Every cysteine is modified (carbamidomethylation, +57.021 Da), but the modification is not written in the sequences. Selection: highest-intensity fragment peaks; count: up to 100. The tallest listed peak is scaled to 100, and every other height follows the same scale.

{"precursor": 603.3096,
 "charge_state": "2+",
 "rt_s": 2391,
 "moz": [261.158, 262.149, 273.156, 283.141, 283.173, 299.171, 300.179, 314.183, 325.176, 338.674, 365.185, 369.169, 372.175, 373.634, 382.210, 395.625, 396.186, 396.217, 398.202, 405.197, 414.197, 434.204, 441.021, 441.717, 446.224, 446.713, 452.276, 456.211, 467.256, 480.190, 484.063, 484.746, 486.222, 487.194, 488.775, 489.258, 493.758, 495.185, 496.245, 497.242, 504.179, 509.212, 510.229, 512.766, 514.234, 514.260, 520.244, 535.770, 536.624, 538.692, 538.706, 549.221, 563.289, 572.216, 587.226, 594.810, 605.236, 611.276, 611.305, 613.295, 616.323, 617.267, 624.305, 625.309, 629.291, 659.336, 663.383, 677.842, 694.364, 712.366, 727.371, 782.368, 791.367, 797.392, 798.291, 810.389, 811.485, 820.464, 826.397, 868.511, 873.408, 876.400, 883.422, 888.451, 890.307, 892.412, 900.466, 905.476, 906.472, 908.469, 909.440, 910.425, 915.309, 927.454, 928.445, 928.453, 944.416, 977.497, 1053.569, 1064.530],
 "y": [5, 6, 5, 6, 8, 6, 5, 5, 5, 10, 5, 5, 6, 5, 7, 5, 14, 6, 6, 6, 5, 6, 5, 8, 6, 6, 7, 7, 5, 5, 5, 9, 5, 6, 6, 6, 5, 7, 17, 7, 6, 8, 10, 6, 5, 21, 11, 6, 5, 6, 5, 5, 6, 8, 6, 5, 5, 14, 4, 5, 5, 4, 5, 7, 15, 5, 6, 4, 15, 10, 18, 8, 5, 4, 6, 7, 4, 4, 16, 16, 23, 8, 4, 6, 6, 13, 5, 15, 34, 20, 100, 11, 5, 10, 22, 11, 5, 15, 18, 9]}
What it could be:
1) QAVTNPTNTLF (98%)
Chemical formula: C53H84N14O18; Calculated monoisotopic mass: 1204.6088 Da; Precursor mass error: -3.4 ppm; Protein match: Chaperone protein DnaK (dnaK, P20442); Position in protein: 57-67; Organism: Caulobacter vibrioides; Observed mass: 1204.605 Da; Cleavage: one end was not made by the enzyme
Matched peaks: 261.16: y2-H2O, 299.17: b3, 382.21: b4-H2O, 414.20: int TNPT, 496.25: b5-H2O, 497.24: b5-NH3, 514.26: b5, 594.81: parent-NH3++, 611.31: b6, 694.36: b7-H2O, 712.37: b7, 826.40: b8, 909.44: b9-H2O, 910.43: b9-NH3, 927.45: b9, 928.45: b9 M+1

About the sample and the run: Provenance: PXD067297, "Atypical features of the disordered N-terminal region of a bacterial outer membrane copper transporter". The sample was prepared from Caulobacter vibrioides NA1000. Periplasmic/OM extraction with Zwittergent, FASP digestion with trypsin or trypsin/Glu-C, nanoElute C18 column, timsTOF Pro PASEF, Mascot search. Conditions of this sample: strain: NA1000; medium: PYE. Peptides were produced with trypsin as the protease. What were the spectra measured on? timsTOF Pro.